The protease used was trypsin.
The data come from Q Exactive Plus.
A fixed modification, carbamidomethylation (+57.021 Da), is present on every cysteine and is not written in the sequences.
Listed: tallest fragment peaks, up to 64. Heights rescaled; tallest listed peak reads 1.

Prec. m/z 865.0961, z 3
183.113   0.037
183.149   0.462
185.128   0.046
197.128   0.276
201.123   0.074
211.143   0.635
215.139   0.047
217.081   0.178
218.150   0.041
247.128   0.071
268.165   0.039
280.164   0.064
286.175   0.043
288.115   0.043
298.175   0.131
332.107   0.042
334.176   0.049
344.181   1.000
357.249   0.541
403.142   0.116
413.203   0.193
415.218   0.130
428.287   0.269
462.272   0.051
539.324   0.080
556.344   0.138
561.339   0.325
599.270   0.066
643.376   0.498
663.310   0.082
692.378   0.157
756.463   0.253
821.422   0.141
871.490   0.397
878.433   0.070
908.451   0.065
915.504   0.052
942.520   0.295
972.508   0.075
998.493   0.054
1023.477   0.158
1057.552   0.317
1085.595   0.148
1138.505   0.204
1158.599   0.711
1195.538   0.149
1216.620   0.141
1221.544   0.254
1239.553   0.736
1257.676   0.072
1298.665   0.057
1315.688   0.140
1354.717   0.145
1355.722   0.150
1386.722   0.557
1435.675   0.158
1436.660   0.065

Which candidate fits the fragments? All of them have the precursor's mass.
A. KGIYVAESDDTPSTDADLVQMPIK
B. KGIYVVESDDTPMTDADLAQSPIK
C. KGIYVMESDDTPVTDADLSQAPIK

C - KGIYVMESDDTPVTDADLSQAPIK. Ion types: b and y; matched: 3 for A, 10 for B and 20 for C.

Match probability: 99%
Annotated peaks: 183.113 -> internal VT-H2O, 183.149 -> internal PI-CO, 197.128 -> internal PV, 201.123 -> internal VT, 211.143 -> internal PI, 217.081 -> internal ES, 280.164 -> internal TPV-H2O, 298.175 -> internal TPV, 332.107 -> internal ESD, 334.176 -> internal GIY, 357.249 -> y3+, 403.142 -> internal TDAD, 413.203 -> internal DTPV, 428.287 -> y4+, 462.272 -> b4+, 556.344 -> y5+, 561.339 -> b5+, 599.270 -> internal PVTDAD, 643.376 -> y6+, 692.378 -> b6+, 756.463 -> y7+, 821.422 -> b7+, 871.490 -> y8+, 908.451 -> b8+, 942.520 -> y9+, 1023.477 -> b9+, 1057.552 -> y10+, 1138.505 -> b10+, 1158.599 -> y11+, 1221.544 -> b11-H2O+, 1239.553 -> b11+, 1257.676 -> y12+, 1354.717 -> y13+, 1355.722 -> y13+ isotope, 1435.675 -> b13+